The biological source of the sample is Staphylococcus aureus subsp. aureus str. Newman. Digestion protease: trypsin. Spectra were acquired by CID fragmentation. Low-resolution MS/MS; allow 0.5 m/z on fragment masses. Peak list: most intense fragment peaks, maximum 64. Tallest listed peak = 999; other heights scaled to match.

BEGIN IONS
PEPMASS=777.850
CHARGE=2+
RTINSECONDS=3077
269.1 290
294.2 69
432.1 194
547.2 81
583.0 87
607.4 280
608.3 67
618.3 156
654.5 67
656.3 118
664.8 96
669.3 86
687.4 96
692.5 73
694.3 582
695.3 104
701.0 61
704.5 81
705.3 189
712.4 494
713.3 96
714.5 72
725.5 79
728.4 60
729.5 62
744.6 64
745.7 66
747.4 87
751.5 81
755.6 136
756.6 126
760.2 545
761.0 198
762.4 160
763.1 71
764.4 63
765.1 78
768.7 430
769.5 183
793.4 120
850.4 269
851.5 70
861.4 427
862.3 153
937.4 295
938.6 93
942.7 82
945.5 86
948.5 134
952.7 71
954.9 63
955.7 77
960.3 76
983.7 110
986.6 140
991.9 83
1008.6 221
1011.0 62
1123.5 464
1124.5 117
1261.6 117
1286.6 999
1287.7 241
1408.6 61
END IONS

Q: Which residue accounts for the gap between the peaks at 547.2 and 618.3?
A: gap=71.1; residue=alanine (A); residue mass=71.0

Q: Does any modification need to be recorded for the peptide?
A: No modification to report.

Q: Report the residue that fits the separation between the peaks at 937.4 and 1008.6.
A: A residue mass of 71.0, that of alanine (A), matches the observed gap of 71.2.

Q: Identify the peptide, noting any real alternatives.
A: MHYDASGVSPSEFK
Posterior probability: 99%
Lower-ranked matches: none

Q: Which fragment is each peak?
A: y12 = 1286.6; y6 = 694.3; y13²⁺ = 712.4; y11 = 1123.5; precursor-H2O²⁺ = 768.7; b8 = 861.4; y9 = 937.4; b2 = 269.1; y5 = 607.4; y8 = 850.4; y12 isotope = 1287.7; y10 = 1008.6; b3 = 432.1; b6 = 705.3; b7 = 762.4; b5 = 618.3; b8 isotope = 862.3; b9 = 948.5; y7 = 793.4; b12 = 1261.6; y11 isotope = 1124.5; y6 isotope = 695.3; b6-H2O = 687.4; y9 isotope = 938.6; b4 = 547.2; y8 isotope = 851.5; y2 = 294.2; y5 isotope = 608.3; b13 = 1408.6

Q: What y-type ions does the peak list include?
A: y2, y5, y6, y7, y8, y9, y10, y11, y12 and y13.

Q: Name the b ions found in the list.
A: b2, b3, b4, b5, b6, b7, b8, b9, b12 and b13.

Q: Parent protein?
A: 5' nucleotidase family protein (NWMN_0894, A0A0H3K7Y8), residues 84 to 97.